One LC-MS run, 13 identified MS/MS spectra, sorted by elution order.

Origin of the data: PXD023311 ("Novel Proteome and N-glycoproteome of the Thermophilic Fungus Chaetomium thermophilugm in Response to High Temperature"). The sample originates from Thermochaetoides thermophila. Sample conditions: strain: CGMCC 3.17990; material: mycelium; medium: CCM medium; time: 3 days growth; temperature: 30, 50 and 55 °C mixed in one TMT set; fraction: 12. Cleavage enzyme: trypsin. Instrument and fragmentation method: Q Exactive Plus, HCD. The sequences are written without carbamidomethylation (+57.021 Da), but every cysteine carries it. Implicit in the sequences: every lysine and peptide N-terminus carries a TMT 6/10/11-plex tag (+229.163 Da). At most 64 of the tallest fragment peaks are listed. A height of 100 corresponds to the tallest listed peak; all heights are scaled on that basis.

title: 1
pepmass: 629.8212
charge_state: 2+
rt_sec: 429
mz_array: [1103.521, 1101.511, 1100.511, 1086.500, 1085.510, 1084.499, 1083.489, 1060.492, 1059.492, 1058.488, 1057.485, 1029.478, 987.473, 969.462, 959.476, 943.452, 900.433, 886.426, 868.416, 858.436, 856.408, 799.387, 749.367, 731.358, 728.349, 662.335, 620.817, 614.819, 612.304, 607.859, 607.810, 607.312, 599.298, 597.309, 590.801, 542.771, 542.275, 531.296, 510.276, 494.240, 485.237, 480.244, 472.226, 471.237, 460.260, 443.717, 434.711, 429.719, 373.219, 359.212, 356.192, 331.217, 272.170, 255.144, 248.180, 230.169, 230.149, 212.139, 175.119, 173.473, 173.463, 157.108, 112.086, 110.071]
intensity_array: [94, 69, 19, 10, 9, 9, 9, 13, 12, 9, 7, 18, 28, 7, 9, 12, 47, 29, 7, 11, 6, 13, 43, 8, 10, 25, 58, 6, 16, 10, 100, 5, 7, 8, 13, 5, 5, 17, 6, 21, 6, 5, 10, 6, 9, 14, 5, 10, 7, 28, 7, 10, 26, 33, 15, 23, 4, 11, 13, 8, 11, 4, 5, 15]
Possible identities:
* ETAMSHTPR 0.99
Fragment matches:
- precursor-18^2, 620.817
- y8, 900.433
- b5, 749.367
- y2-17, 255.144
- b6, 886.426
- b7, 987.473
- b1, 359.212
- y2, 272.170
- b4, 662.335
- cleaved tag, 230.169
- b7^2, 494.240
- b3, 531.296
- immonium H, 110.071
- b6^2, 443.717
- y1, 175.119
- y7, 799.387
- a6, 858.436
- y6, 728.349
- a1, 331.217
- b2, 460.260
- a7, 959.476
- b5-18, 731.358
- y5, 597.309
- y3-17, 356.192
- b7-18, 969.462
- b6-18, 868.416
- y3, 373.219
- y4, 510.276
- b7-18^2, 485.237
- b8^2, 542.771
- b6-18^2, 434.711
- immonium R-17, 112.086
- y1-18, 157.108

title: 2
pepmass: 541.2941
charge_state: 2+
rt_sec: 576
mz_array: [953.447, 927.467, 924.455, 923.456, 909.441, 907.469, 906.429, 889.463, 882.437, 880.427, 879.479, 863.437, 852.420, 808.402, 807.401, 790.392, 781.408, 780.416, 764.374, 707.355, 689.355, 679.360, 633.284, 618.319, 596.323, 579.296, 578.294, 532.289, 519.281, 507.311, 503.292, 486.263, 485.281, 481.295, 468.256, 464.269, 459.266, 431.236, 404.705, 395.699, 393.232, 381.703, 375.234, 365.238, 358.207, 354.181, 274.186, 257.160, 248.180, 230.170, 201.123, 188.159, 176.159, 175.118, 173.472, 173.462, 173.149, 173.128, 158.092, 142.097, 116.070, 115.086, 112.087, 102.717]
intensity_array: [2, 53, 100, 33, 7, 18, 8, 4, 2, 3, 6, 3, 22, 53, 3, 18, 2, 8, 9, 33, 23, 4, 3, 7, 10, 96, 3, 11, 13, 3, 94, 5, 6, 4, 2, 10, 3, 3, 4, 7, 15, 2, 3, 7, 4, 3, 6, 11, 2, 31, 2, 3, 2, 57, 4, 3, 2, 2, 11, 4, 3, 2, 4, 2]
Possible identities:
* YADQTVR 0.99
Fragment matches:
- b3, 579.296
- y4, 503.292
- y1, 175.118
- b5, 808.402
- b4, 707.355
- cleaved tag, 230.170
- y6, 689.355
- b5-18, 790.392
- b6, 907.469
- b1, 393.232
- precursor-18^2, 532.289
- y1-17, 158.092
- y2-17, 257.160
- b2, 464.269
- a1, 365.238
- y5, 618.319
- y4-18, 485.281
- y2, 274.186
- a6, 879.479
- y4-17, 486.263
- b6-18, 889.463
- a4, 679.360
- y3-17, 358.207
- immonium R-17, 112.087
- y3, 375.234
- internal-TV-28, 173.128
- internal-TV, 201.123

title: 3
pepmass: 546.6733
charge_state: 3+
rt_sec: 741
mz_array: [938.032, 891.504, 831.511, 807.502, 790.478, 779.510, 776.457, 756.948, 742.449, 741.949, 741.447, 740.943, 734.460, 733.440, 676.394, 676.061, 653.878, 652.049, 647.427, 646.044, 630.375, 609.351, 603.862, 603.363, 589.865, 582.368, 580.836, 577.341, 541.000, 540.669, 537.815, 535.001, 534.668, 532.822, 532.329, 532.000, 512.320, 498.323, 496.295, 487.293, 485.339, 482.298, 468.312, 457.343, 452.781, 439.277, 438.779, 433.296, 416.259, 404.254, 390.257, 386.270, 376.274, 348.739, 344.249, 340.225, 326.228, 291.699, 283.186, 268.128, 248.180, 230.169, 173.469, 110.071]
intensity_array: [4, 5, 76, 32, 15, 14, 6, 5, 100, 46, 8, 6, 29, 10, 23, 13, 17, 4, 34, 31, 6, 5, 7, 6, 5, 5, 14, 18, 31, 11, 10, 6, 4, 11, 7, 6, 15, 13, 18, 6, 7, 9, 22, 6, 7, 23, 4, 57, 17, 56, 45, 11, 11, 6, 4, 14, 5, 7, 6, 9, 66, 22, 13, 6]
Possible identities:
* RVPPQPSTLGK 0.99
Fragment matches:
- y6, 831.511
- y2, 433.296
- b5^2, 404.254
- y4, 647.427
- b5, 807.502
- precursor-17^3, 541.000
- y5, 734.460
- b2-17, 468.312
- cleaved tag, 230.169
- b7^2, 496.295
- y9^2, 577.341
- y6^2, 416.259
- b5-17, 790.478
- a5, 779.510
- b4^2, 340.225
- precursor-18^3, 540.669
- y1, 376.274
- b1, 386.270
- b8-18^2, 537.815
- b3^2, 291.699
- b2, 485.339
- b9^2 isotope, 603.862
- b6^2, 452.781
- b9^2, 603.363
- b3-17^2, 283.186
- a2, 457.343
- b7-18^2, 487.293

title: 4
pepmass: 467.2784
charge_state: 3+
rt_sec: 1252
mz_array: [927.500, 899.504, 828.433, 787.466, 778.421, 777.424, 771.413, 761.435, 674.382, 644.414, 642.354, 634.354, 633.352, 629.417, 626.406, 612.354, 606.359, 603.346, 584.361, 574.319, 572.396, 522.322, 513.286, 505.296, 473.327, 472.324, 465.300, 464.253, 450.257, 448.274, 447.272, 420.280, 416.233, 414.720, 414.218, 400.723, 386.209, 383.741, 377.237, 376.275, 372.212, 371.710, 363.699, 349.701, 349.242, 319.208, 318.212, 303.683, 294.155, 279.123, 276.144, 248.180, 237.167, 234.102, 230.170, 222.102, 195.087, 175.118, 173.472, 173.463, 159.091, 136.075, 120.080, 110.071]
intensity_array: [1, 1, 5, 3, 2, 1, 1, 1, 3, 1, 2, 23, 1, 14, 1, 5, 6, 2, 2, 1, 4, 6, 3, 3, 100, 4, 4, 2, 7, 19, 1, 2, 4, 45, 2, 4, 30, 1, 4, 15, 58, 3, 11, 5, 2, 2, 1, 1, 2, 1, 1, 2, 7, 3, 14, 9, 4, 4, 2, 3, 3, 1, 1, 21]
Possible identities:
* FAWHGVPK 0.99
Fragment matches:
- y2, 473.327
- b5^2, 414.720
- b4^2, 386.209
- b3, 634.354
- immonium H, 110.071
- b2, 448.274
- y1, 376.275
- y4, 629.417
- cleaved tag, 230.170
- y2^2, 237.167
- a3, 606.359
- b5, 828.433
- b1, 377.237
- y3, 572.396
- internal-HG, 195.087
- immonium W, 159.091
- a2, 420.280
- internal-HGV, 294.155
- b6^2, 464.253
- a1, 349.242
- b4, 771.413
- y5^2, 383.741
- immonium F, 120.080
- b6, 927.500
- a6, 899.504

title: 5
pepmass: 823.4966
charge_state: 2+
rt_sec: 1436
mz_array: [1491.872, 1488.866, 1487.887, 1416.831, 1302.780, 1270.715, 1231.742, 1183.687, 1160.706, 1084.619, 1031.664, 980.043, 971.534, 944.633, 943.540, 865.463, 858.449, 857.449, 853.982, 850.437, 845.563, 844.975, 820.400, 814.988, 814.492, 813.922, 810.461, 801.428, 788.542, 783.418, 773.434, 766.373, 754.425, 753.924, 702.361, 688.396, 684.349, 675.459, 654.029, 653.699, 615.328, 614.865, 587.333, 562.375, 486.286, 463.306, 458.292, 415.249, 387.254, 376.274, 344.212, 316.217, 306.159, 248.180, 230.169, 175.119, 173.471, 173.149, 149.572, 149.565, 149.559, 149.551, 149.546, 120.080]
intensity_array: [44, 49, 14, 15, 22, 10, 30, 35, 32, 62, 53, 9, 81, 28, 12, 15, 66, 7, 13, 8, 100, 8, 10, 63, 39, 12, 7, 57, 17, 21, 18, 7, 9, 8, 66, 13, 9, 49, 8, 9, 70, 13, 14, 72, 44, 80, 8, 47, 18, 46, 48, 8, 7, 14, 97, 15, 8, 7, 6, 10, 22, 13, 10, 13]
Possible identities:
* NAAESVGLIVSK 0.99
Fragment matches:
- y6, 845.563
- cleaved tag, 230.169
- b8, 971.534
- y2, 463.306
- y3, 562.375
- b4, 615.328
- b5, 702.361
- b7, 858.449
- precursor-17^2, 814.988
- b9, 1084.619
- b6, 801.428
- y8, 1031.664
- y4, 675.459
- b1, 344.212
- b2, 415.249
- y1, 376.274
- b3, 486.286
- precursor-18^2, 814.492
- b10, 1183.687
- y9, 1160.706
- y10, 1231.742
- y7, 944.633
- y11, 1302.780
- b6-18, 783.418
- a6, 773.434
- a2, 387.254
- y5, 788.542
- a4, 587.333
- a8, 943.540
- b11, 1270.715
- b5-18, 684.349
- a3, 458.292
- a1, 316.217

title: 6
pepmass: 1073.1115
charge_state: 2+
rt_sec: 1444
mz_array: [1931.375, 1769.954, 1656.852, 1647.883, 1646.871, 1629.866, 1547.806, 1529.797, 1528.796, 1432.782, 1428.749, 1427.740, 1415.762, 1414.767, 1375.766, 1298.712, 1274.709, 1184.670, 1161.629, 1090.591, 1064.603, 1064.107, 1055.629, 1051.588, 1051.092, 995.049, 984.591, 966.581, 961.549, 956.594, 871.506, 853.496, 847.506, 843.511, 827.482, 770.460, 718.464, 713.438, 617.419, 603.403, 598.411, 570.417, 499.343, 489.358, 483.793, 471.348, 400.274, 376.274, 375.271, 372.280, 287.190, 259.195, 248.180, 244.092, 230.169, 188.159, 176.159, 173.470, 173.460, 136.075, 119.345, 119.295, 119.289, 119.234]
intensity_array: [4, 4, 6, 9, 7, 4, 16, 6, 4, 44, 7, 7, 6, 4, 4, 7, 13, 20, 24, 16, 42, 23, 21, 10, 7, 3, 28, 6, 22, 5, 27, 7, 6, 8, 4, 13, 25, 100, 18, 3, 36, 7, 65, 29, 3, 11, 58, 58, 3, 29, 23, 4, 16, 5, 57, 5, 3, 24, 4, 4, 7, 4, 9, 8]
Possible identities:
* GIVVDGTLAENETQIK 0.99
Fragment matches:
- b5, 713.438
- b3, 499.343
- b2, 400.274
- y1, 376.274
- cleaved tag, 230.169
- y11, 1432.782
- precursor-17^2, 1064.603
- b4, 598.411
- a2, 372.280
- y2, 489.358
- b8, 984.591
- b7, 871.506
- y4, 718.464
- y8, 1161.629
- precursor-18^2, 1064.107
- b1, 287.190
- y6, 961.549
- b9, 1055.629
- b10, 1184.670
- y3, 617.419
- y7, 1090.591
- y12, 1547.806
- y9, 1274.709
- b6, 770.460
- a3, 471.348
- y13 isotope, 1647.883
- a7, 843.511
- a4, 570.417
- b7-18, 853.496
- y13, 1646.871
- b11, 1298.712
- y5, 847.506
- b8-18, 966.581
- y11-17, 1415.762
- y12-18, 1529.797
- b14, 1656.852
- a8, 956.594
- internal-EN, 244.092
- y10, 1375.766
- a1, 259.195
- b15, 1769.954
- b13, 1528.796
- y11-18, 1414.767

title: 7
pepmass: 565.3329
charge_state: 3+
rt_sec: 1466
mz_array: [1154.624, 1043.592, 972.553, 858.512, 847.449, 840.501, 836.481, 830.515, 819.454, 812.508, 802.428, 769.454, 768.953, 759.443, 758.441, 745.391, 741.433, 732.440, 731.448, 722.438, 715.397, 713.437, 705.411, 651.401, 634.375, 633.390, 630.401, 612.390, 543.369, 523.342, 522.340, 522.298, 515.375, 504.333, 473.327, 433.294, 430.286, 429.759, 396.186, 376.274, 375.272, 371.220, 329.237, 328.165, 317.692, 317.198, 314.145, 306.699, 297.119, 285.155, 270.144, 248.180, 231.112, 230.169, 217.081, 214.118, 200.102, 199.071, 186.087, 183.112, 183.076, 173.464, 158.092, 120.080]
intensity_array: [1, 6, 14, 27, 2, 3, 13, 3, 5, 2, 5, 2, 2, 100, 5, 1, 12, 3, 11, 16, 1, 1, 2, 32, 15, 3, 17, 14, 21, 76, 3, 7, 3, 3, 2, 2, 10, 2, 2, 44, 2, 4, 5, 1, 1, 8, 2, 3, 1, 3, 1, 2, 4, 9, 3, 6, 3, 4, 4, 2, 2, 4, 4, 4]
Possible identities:
* VTISEVNAQFK 0.99
Fragment matches:
- b5, 759.443
- y2, 523.342
- y1, 376.274
- y3, 651.401
- b6, 858.512
- b3, 543.369
- b4, 630.401
- y4, 722.438
- y3-17, 634.375
- b7, 972.553
- b4-18, 612.390
- y5, 836.481
- b5-18, 741.433
- a5, 731.448
- b2, 430.286
- cleaved tag, 230.169
- internal-VN, 214.118
- b8, 1043.592
- b1, 329.237
- y5-17, 819.454
- immonium F, 120.080
- internal-NA-28, 158.092
- internal-NA, 186.087
- internal-SE-18, 199.071
- internal-AQ, 200.102
- internal-VNA, 285.155
- internal-SE, 217.081
- a6, 830.515
- y3-18, 633.390
- a3, 515.375
- b6-18, 840.501
- y4-17, 705.411
- internal-NAQ, 314.145
- b9-17, 1154.624
- y3-17^2, 317.692

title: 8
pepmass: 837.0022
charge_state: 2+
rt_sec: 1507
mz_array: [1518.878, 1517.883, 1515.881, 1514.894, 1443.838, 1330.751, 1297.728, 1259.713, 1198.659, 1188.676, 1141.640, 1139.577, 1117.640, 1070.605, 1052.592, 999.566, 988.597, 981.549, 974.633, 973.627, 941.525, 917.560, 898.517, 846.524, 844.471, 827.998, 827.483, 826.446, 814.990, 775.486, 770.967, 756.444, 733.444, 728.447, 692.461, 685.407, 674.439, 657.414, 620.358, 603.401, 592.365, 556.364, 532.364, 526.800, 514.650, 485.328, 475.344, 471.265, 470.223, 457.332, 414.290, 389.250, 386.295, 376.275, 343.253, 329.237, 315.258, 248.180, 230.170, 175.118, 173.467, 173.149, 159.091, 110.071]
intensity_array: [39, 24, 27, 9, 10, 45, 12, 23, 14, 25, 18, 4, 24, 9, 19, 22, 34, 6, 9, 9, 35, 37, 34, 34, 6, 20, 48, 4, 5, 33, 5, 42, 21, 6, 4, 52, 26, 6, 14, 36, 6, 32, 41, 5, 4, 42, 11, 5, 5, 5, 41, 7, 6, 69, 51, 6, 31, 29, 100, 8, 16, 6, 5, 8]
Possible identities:
* IAAAEAAATAAGVK 0.99
Fragment matches:
- cleaved tag, 230.170
- y1, 376.275
- b5, 685.407
- b1, 343.253
- b7, 827.483
- y13, 1330.751
- b3, 485.328
- b6, 756.444
- b2, 414.290
- y3, 532.364
- y8, 917.560
- y4, 603.401
- y7, 846.524
- y9, 988.597
- b8, 898.517
- y6, 775.486
- b4, 556.364
- a1, 315.258
- y5, 674.439
- y11, 1188.676
- y10, 1117.640
- y12, 1259.713
- b9, 999.566
- precursor-18^2, 827.998
- b10-18, 1052.592
- b11, 1141.640
- b12, 1198.659
- b13, 1297.728
- y2, 475.344
- b10, 1070.605
- a6, 728.447
- b9-18, 981.549
- a2, 386.295
- y5-17, 657.414
- a3, 457.332

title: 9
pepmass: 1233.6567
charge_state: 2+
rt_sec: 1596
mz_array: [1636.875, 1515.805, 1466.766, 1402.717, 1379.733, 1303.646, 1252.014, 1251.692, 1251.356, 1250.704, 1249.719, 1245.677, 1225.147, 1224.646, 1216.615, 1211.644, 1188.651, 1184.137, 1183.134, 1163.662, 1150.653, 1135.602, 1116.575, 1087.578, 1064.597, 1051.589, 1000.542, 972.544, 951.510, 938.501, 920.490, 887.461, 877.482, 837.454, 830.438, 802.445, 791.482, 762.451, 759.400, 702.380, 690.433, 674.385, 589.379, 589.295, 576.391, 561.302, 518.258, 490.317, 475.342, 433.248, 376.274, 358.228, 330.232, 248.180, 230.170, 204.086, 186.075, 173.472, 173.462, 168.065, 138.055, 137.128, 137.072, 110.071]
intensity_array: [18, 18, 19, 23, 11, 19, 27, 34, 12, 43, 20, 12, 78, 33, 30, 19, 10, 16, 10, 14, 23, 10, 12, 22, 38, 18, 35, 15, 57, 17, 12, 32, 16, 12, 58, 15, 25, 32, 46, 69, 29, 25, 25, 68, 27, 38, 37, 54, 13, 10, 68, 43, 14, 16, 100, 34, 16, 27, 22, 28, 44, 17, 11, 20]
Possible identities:
* QCALGAGLSESVICTTVNK 0.99
Fragment matches:
- cleaved tag, 230.170
- precursor-17^2, 1225.147
- b4, 702.380
- b3, 589.295
- y1, 376.274
- b6, 830.438
- y6, 951.510
- y2, 490.317
- b5, 759.400
- b1, 358.228
- y9, 1250.704
- y7, 1064.597
- a3, 561.302
- b2, 518.258
- b8, 1000.542
- precursor-18^2, 1224.646
- b7, 887.461
- b10, 1216.615
- y4, 690.433
- a4, 674.385
- y5, 791.482
- b12, 1402.717
- b9, 1087.578
- y11, 1466.766
- b11, 1303.646
- b13, 1515.805
- y13, 1636.875
- a6, 802.445
- a8, 972.544
- a1, 330.232
- y8, 1163.662
- y10, 1379.733

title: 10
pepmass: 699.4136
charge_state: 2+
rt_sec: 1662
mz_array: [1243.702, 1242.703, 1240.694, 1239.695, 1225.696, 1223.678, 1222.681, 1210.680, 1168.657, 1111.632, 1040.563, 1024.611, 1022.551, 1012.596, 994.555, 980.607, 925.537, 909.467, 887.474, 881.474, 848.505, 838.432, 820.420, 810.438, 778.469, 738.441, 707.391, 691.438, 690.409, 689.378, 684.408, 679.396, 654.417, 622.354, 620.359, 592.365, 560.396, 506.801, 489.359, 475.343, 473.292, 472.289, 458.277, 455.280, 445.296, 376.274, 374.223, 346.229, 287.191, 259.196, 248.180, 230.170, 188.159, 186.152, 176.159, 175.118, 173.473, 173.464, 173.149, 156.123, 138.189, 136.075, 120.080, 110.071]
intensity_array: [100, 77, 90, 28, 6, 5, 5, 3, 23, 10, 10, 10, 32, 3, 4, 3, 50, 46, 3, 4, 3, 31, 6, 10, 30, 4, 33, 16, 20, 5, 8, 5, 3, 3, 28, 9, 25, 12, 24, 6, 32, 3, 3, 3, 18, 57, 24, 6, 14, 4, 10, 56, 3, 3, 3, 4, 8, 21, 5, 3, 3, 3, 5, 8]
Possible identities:
* GSVFSMALK 0.99
Fragment matches:
- y1, 376.274
- cleaved tag, 230.170
- y6, 925.537
- b7, 909.467
- b5, 707.391
- b3, 473.292
- b8, 1022.551
- b6, 838.432
- y5, 778.469
- b4, 620.359
- y3, 560.396
- b2, 374.223
- y2, 489.359
- precursor-18^2, 690.409
- a3, 445.296
- y4, 691.438
- b1, 287.191
- a6, 810.438
- y8, 1111.632
- y7, 1024.611
- a4, 592.365
- b6-18, 820.420
- b5-18, 689.378
- immonium F, 120.080
- a5, 679.396
- a1, 259.196
- a7, 881.474
- a8, 994.555
- b3-18, 455.280

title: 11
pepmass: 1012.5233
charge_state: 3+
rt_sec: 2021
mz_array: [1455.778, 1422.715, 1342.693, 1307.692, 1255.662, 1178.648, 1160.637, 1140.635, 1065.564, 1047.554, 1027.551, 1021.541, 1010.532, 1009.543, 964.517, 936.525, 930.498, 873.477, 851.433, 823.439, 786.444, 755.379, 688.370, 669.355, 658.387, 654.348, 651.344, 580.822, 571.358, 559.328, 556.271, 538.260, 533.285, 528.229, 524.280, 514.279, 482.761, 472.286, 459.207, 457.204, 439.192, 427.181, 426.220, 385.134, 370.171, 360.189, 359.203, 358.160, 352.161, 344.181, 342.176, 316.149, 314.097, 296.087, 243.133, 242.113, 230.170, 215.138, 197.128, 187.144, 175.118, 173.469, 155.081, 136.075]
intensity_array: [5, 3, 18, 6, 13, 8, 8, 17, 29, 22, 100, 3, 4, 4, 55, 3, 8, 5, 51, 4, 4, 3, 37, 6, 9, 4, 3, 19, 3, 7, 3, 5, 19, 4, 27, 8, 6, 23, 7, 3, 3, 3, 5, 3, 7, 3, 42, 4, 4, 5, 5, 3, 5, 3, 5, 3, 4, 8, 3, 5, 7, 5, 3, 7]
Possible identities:
* DTLEYITLEDSALSDLPGSQSVLPSR 0.99
Fragment matches:
- y10, 1027.551
- b6, 964.517
- b5, 851.433
- y3, 359.203
- b4, 688.370
- b7, 1065.564
- y4, 472.286
- b7-18, 1047.554
- y13, 1342.693
- y11, 1140.635
- y12, 1255.662
- y6, 658.387
- b8, 1178.648
- y9, 930.498
- y10^2, 514.279
- internal-TL, 215.138
- b8-18, 1160.637
- b3, 559.328
- y1, 175.118
- internal-TLED, 459.207
- internal-PGSQ, 370.171
- immonium Y, 136.075
- b9, 1307.692
- y3-17, 342.176
- y14, 1455.778
- y8, 873.477
- internal-TLE, 344.181
- internal-TL-28, 187.144
- internal-LE, 243.133
- internal-LED, 358.160
- y7, 786.444
- cleaved tag, 230.170
- a5, 823.439
- y10-18, 1009.543
- y10-17, 1010.532
- a6, 936.525
- internal-TL-18, 197.128
- internal-LSD, 316.149
- b10, 1422.715
- internal-PGS, 242.113
- y5, 571.358
- internal-PG, 155.081
- internal-PGSQS, 457.204
- internal-PGSQSV, 556.271

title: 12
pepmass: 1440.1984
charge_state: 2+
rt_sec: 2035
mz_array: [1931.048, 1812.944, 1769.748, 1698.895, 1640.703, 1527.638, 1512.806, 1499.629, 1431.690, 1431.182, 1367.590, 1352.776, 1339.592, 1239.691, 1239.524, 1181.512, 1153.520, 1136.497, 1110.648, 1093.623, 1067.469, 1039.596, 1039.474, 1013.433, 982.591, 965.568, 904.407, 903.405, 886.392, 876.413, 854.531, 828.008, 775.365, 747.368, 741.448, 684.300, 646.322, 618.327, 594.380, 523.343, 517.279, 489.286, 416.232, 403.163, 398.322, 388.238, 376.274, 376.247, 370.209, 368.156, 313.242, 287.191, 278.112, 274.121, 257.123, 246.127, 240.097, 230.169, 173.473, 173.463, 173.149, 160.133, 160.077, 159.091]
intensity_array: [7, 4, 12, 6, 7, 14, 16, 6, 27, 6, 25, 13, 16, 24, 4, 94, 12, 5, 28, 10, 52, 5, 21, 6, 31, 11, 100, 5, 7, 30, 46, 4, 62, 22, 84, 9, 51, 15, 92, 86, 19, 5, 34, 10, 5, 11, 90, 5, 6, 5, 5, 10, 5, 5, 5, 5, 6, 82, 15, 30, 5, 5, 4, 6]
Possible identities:
* GETEEEYNWCLEQQLFAFK 0.99
Fragment matches:
- b6, 904.407
- b8, 1181.512
- y3, 594.380
- y1, 376.274
- y2, 523.343
- y4, 741.448
- cleaved tag, 230.169
- b5, 775.365
- b7, 1067.469
- b4, 646.322
- y5, 854.531
- b2, 416.232
- y6, 982.591
- a6, 876.413
- y7, 1110.648
- precursor-17^2, 1431.690
- b9, 1367.590
- y8, 1239.691
- a5, 747.368
- a7, 1039.474
- b3, 517.279
- y10, 1512.806
- a9, 1339.592
- a4, 618.327
- y9, 1352.776
- a8, 1153.520
- b12, 1769.748
- y6-17, 965.568
- a2, 388.238
- y7-17, 1093.623
- b1, 287.191
- internal-CLE, 403.163
- b6-18, 886.392
- b11, 1640.703
- immonium W, 159.091
- precursor-18^2, 1431.182
- y11, 1698.895
- internal-QQL, 370.209
- a3, 489.286
- internal-QQ, 257.123
- internal-CL, 274.121
- internal-YN, 278.112
- internal-CL-28, 246.127

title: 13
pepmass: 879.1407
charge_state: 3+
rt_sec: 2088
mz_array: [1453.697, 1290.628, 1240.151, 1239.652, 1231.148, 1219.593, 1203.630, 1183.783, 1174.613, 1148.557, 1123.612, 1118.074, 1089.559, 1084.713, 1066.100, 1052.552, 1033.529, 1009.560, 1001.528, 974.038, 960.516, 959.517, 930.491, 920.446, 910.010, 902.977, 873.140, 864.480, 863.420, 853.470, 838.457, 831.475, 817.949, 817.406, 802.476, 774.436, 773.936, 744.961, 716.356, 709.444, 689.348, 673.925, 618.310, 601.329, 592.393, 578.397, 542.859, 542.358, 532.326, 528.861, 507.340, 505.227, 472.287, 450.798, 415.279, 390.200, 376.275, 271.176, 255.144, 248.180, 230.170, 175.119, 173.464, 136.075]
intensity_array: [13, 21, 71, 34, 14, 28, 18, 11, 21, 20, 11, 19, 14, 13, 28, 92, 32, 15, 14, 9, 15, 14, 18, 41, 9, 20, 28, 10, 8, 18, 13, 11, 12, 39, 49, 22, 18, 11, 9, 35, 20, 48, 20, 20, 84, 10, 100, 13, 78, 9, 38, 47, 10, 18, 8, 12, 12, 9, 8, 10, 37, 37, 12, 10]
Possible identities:
* CDLAQLASTKEELADMLLR 0.99
Fragment matches:
- b15^2, 1052.552
- y4, 532.326
- b2, 505.227
- b5, 817.406
- cleaved tag, 230.170
- y1, 175.119
- y17^2, 1066.100
- precursor-18^3, 873.140
- y11^2, 774.436
- b17^2, 1174.613
- b12^2, 902.977
- b3, 618.310
- b4, 689.348
- b16^2, 1118.074
- b6, 930.491
- y13^2, 853.470
- b10^2, 773.936
- y16^2, 1009.560
- y8, 960.516
- b18^2, 1231.148
- b13^2, 959.517
- b7, 1001.528
- y9, 1089.559
- b11^2, 838.457
- y12^2, 817.949
- b1, 390.200
- y18^2, 1123.612
- y7, 831.475
- y14^2, 910.010
- y2-17, 271.176
- y15^2, 974.038